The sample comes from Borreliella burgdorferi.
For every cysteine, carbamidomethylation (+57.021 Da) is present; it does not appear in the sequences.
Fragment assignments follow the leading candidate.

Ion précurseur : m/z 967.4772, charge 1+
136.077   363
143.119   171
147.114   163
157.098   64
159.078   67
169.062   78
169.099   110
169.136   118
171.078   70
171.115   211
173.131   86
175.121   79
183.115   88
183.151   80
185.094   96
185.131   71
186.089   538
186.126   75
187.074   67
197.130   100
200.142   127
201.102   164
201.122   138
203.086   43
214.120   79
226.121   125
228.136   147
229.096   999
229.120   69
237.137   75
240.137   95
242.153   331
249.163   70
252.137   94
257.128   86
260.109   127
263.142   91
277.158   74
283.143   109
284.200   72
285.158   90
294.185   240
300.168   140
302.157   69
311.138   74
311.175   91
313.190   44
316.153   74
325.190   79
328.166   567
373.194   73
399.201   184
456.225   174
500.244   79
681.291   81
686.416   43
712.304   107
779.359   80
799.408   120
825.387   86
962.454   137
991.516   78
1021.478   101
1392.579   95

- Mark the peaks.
  147.114 y1 +K
229.096 b1 +(+42.01)-W
328.166 b2 +V
399.201 b3 +A
456.225 b4 +G
201.102 a1
300.168 a2
228.136 int VAG
242.153 int AGL
313.190 int AGLA

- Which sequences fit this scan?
  (+42.01)-WVAGLAT(+79.97)K (near certain, 99%)

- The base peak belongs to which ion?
  At m/z 229.096 the ion is b1, which denotes the first residue (W), charge 1+.

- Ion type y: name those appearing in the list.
  y1.

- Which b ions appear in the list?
  b1, b2, b3 and b4.